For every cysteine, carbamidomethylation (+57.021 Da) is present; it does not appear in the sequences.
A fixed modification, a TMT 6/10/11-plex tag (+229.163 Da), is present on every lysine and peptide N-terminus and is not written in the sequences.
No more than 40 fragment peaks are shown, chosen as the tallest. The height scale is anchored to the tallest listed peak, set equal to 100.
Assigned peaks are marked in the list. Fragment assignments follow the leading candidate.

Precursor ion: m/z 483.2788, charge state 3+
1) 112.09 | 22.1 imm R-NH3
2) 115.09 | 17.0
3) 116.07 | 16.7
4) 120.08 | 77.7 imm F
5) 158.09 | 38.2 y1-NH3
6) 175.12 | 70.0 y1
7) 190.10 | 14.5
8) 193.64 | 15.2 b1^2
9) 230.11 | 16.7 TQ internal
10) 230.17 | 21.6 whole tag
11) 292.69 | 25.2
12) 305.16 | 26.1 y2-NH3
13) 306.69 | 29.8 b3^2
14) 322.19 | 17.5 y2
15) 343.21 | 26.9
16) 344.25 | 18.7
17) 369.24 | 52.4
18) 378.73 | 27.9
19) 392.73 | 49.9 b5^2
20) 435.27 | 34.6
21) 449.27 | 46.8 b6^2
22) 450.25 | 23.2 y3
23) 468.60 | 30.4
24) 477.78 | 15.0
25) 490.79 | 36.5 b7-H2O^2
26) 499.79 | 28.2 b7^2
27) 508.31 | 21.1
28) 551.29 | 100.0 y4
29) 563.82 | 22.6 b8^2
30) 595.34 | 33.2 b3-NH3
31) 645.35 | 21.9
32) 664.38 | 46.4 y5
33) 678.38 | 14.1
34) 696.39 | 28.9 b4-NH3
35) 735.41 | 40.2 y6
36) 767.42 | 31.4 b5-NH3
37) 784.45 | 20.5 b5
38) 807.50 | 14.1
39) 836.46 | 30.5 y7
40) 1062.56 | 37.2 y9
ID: RPETAITQFR (almost certain)
PTMs: only the fixed ones; Error: -0.0 ppm; Matched intensity: 72%; Bond coverage: 8 of 9; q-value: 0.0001; Measured neutral mass: 1446.815 Da; Residues the ladder does not order: P2-E3

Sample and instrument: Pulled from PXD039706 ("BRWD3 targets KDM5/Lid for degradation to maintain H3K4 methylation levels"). The sample derives from Drosophila melanogaster. The sample: material: embryos; time: 18-24 h after egg laying; extract: anti-HA immunoprecipitation; mixed conditions: BRWD3-HA IP and Oregon-R control IP, 3 replicates each. Proteins were proteolysed with trypsin. The instrument in this experiment was Orbitrap Fusion; ions were fragmented by HCD.